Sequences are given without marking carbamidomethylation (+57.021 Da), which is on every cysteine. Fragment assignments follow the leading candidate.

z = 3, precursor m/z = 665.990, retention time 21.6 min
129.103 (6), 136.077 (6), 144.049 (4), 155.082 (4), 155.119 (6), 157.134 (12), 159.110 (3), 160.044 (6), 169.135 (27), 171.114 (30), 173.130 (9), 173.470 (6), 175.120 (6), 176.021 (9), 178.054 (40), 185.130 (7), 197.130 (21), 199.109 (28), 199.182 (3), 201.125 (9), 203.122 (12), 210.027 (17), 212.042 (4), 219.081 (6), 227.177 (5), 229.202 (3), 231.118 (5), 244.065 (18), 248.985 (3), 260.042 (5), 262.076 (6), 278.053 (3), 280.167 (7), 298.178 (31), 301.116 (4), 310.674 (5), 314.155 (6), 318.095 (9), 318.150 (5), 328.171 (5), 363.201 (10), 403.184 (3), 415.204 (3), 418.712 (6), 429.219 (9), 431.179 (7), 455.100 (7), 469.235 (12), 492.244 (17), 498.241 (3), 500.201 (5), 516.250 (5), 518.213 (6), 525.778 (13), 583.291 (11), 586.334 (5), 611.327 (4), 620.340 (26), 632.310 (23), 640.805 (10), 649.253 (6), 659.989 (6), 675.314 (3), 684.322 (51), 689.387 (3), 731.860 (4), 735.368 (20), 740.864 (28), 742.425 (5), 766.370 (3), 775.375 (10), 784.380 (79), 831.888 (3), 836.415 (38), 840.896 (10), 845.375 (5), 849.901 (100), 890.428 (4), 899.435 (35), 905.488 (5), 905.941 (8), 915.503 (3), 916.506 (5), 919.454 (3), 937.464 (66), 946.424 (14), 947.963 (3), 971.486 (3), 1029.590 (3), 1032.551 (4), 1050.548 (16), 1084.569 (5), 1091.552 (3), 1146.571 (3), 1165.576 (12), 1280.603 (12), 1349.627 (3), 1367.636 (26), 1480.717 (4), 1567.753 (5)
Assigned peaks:
175.12  y1+
363.20  y3+
492.24  y4+
620.34  y5+
310.67  y5++
735.37  y6+
836.42  y7+
418.71  y7++
937.46  y8+
469.24  y8++
1050.55  y9+
525.78  y9++
1165.58  y10+
583.29  y10++
1280.60  y11+
640.81  y11++
1367.64  y12+
684.32  y12++
1480.72  y13+
740.86  y13++
1567.75  y14+
784.38  y14++
849.90  y15++
899.44  y16++
947.96  y17++
632.31  y17+++
199.11  b2+
298.18  b3+
429.22  b4+
516.25  b5+
946.42  b9+
919.45  y8-H2O+
1349.63  y12-H2O+
675.31  y12-H2O++
731.86  y13-H2O++
775.38  y14-H2O++
840.90  y15-H2O++
890.43  y16-H2O++
280.17  b3-H2O+
498.24  b5-H2O+
611.33  b6-H2O+
171.11  a2+
659.99  precursor-H2O+++
169.14  internal PV-CO
173.13  internal SL-CO
197.13  internal PV
201.13  internal SL
203.12  internal VM-CO
219.08  internal MS
231.12  internal VM
318.10  internal SDD
318.15  internal VMS
328.17  internal PVM
403.18  internal SLSD
415.20  internal PVMS
431.18  internal LSDD
Rank 1: TPVMSLSDDITTDKETSR
Confidence: 99%
Formula: C81H138N22O34S
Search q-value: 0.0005
Stretches of unproven order: T16-S17

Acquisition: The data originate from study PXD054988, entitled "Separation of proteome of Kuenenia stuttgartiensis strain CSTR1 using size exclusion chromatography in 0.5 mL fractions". The sample is from Candidatus Kuenenia stuttgartensis. For digestion, trypsin was used. The spectra come from Orbitrap Fusion, and fragmentation was by HCD.